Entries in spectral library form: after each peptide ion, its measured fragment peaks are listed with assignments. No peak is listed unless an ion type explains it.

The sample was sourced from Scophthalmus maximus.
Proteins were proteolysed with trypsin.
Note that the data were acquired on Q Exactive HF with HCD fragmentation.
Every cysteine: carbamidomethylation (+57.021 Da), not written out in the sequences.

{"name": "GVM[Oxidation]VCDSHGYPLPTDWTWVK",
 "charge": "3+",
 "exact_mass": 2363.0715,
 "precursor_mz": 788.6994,
 "mzs": [110.0714,129.1022,130.0866,136.0755,147.1125,157.0968,159.0914,183.1492,199.1076,211.1451,219.1164,240.1338,246.1806,247.1122,304.1320,432.2607,516.7592,533.3144,610.2520,719.3863,834.4116,935.4590,981.4448,1030.9878,1032.5138,1072.5037,1104.5079,1122.4330,1145.5911,1242.6500],
 "intensities": [15,68,8,29,19,28,16,21,7,8,10,7,7,8,33,9,27,8,10,13,9,17,15,16,100,9,11,21,8,28],
 "ion": ["imm H","a2","y1-NH3","imm Y","y1","b2","imm W","int(PL-CO)","int(PT)","int(PL)","int(VM[Oxidation]-CO)","b3-CH4SO","y2","int(VM[Oxidation])","b3","y3","y8++","y4","b11++","y5","y6","y7","y16++","y17++","y8","y18-CH4SO++","y18++","b10","y9","y10"]}
Probability correct: 99%

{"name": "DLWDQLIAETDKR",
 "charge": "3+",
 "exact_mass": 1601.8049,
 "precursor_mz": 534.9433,
 "mzs": [159.0916,175.1190,201.1234,214.1549,229.1188,242.1501,244.0928,302.1132,303.2143,357.1767,360.1876,416.7291,418.2390,430.1721,470.2569,473.2691,519.2881,528.2946,528.7923,537.3006,543.2567,594.8138,648.3298,679.3401,687.8534,719.3680,744.4033,832.4526,945.5386],
 "intensities": [54,10,100,3,11,3,16,5,22,12,5,2,2,11,3,4,7,5,10,6,7,18,11,9,21,50,3,32,13],
 "ion": ["imm W","y1","a2","int(QL-CO)","b2","int(QL)","int(DQ)","int(WD)","y2","int(DQL)","y6++","y7++","y3","int(WDQ)","int(DQLI)","y8++","y4","y9-H2O++","y9-NH3++","y9++","int(LWDQ)","y10++","y5","y11-NH3++","y11++","y6","y12++","y7","y8"]}
Probability correct: 99%